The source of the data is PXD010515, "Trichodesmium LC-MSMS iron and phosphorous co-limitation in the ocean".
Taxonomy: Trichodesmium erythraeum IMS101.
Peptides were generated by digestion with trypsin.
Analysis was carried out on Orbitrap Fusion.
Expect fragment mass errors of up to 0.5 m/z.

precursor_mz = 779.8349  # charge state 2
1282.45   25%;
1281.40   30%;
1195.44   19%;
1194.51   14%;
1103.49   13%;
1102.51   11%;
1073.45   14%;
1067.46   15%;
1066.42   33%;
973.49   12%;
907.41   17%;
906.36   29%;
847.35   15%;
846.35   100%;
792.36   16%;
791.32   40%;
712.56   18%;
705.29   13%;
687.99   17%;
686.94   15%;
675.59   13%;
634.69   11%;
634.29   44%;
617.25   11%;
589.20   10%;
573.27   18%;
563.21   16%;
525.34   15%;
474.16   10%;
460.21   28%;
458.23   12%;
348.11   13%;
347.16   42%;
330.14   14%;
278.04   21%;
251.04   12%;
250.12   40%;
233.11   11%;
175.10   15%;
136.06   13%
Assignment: NYSQC(cam)DSMLIGDR (99%)
Mods: carbamidomethylation on C5
Formula: C62H99N19O24S2
Calculated mass: 1557.6552 Da
Intensity explained: 51%
Cleavages seen: 9 of 12
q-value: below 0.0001
Protein: Iron-regulated ABC transporter membrane component SufB (Tery_4355, Q10WM7)
Taxon: Trichodesmium erythraeum
Precursor neutral mass: 1557.655 Da
Fragment annotation:
347.16,y3
250.12,a2
791.32,y7
1066.42,y9
1281.40,y11
906.36,y8
460.21,y4
1282.45,y11 M+1
278.04,b2
1195.44,b10-NH3
573.27,y5
907.41,y8 M+1
792.36,y7 M+1
1067.46,y9 M+1
175.10,y1
1194.51,y10
330.14,y3-NH3
136.06,imm. Y